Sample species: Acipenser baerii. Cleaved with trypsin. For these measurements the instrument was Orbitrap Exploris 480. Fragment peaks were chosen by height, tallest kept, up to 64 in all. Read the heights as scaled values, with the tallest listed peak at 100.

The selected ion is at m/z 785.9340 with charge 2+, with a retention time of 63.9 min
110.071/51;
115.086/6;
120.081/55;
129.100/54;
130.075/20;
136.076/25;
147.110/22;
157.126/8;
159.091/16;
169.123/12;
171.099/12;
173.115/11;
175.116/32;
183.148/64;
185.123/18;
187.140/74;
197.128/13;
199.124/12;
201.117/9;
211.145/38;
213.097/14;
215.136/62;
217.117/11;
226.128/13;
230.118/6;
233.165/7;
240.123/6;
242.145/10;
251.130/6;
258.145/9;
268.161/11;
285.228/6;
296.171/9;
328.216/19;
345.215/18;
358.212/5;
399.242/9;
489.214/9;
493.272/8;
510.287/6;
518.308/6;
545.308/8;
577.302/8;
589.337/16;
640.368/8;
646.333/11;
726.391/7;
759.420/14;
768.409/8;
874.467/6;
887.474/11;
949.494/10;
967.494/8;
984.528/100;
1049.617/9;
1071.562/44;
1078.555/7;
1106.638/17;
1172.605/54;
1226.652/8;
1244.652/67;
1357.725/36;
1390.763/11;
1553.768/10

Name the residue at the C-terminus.
Arginine [R].

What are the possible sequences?
TIIATSPGALWGLDR
Probability: 99%

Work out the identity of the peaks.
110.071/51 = ?;
115.086/6 = ?;
120.081/55 = ?;
129.100/54 = ?;
130.075/20 = ?;
136.076/25 = ?;
147.110/22 = ?;
157.126/8 = ?;
159.091/16 = immonium W;
169.123/12 = ?;
171.099/12 = ?;
173.115/11 = ?;
175.116/32 = y1;
183.148/64 = ?;
185.123/18 = ?;
187.140/74 = ?;
197.128/13 = b2-H2O;
199.124/12 = ?;
201.117/9 = ?;
211.145/38 = ?;
213.097/14 = ?;
215.136/62 = b2;
217.117/11 = ?;
226.128/13 = ?;
230.118/6 = ?;
233.165/7 = ?;
240.123/6 = ?;
242.145/10 = ?;
251.130/6 = ?;
258.145/9 = ?;
268.161/11 = ?;
285.228/6 = ?;
296.171/9 = ?;
328.216/19 = ?;
345.215/18 = ?;
358.212/5 = ?;
399.242/9 = ?;
489.214/9 = ?;
493.272/8 = ?;
510.287/6 = ?;
518.308/6 = ?;
545.308/8 = ?;
577.302/8 = ?;
589.337/16 = ?;
640.368/8 = ?;
646.333/11 = y5;
726.391/7 = ?;
759.420/14 = y6;
768.409/8 = ?;
874.467/6 = ?;
887.474/11 = y8;
949.494/10 = ?;
967.494/8 = y9-NH3;
984.528/100 = y9;
1049.617/9 = ?;
1071.562/44 = y10;
1078.555/7 = ?;
1106.638/17 = ?;
1172.605/54 = y11;
1226.652/8 = ?;
1244.652/67 = ?;
1357.725/36 = ?;
1390.763/11 = ?;
1553.768/10 = ?

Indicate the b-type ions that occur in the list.
b2.

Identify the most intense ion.
Ion: y9. m/z: 984.528. Corresponds to the last 9 residues (PGALWGLDR), charge 1+.

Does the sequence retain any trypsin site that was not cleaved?
No.

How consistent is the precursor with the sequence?
The error is +1.2 ppm, given a calculated m/z of 785.9330.